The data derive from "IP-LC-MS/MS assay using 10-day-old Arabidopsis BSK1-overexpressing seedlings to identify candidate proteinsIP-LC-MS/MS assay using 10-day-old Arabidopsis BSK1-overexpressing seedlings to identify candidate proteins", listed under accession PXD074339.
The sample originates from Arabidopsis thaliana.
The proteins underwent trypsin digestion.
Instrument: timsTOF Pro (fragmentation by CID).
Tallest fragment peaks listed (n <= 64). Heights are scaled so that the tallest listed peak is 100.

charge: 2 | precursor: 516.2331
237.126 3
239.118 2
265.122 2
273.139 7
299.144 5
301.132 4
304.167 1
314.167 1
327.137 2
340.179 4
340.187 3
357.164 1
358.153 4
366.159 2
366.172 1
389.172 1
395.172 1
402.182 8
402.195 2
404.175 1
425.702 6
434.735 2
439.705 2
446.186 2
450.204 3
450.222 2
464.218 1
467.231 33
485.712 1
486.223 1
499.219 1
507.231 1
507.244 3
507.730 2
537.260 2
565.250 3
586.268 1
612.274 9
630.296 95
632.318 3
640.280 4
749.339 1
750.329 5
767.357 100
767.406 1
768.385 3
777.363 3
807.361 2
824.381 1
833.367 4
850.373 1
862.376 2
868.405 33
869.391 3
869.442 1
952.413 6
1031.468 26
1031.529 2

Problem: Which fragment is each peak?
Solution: y_2 +ER (304.167), y_3 +Y (467.231), y_4 +Y (630.296), y_5 +H (767.357), y_6 +T (868.405), b_2 +YT (265.122), b_3 +H (402.182), b_4 +Y (565.250), y_3-NH3 (450.204), y_5-H2O (749.339), y_5-NH3 (750.329), y_6-H2O^2+ (425.702), a_2 (237.126), precursor-H2O^2+ (507.231), precursor-NH3^2+ (507.730), precursor (1031.468), int(TH) (239.118), int(HY-CO) (273.139), int(YY-CO) (299.144), int(HY) (301.132), int(YY) (327.137)

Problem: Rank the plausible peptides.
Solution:
- YTHYYER (high, 99%)